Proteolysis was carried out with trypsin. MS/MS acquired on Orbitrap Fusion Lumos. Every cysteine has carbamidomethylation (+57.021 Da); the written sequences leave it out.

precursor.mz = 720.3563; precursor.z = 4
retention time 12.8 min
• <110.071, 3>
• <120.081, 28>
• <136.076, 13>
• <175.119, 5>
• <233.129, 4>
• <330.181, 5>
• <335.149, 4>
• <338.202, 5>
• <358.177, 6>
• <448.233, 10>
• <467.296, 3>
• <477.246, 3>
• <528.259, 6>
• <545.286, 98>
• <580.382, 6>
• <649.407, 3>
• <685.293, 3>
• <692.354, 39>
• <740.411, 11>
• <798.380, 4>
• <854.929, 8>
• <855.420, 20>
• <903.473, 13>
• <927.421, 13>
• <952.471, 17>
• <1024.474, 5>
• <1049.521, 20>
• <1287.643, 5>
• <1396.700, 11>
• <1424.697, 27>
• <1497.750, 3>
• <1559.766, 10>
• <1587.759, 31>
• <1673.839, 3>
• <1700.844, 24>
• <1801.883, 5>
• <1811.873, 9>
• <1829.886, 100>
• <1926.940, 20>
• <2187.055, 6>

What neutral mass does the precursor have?
In daltons, 2877.396, from (m/z − 1.00728) × 4.

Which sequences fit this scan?
KPQIICYPETGHYIEPPYFPLCR
Estimated confidence: 99%
Also possible: none close

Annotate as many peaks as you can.
immonium H at 110.071 | immonium F at 120.081 | immonium Y at 136.076 | y1 at 175.119 | y2 at 335.149 | int(PPY) at 358.177 | y3 at 448.233 | b4 at 467.296 | y4-17 at 528.259 | y4 at 545.286 | b5 at 580.382 | int(PETGHY) at 685.293 | y5 at 692.354 | b6 at 740.411 | y6 at 855.420 | b7 at 903.473 | y7 at 952.471 | y8 at 1049.521 | b11 at 1287.643 | a12 at 1396.700 | b12 at 1424.697 | a13 at 1559.766 | b13 at 1587.759 | b14 at 1700.844 | a15 at 1801.883 | b15-18 at 1811.873 | b15 at 1829.886 | b16 at 1926.940 | b18 at 2187.055

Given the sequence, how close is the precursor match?
The calculated value is m/z 720.3568, and the resulting error is -0.7 ppm.

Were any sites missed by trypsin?
It has none.

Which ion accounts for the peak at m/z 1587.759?
The ion at m/z 1587.759 is b13, corresponding to the first 13 residues (KPQIICYPETGHY), charge 1+.

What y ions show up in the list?
y1, y2, y3, y4, y5, y6, y7 and y8.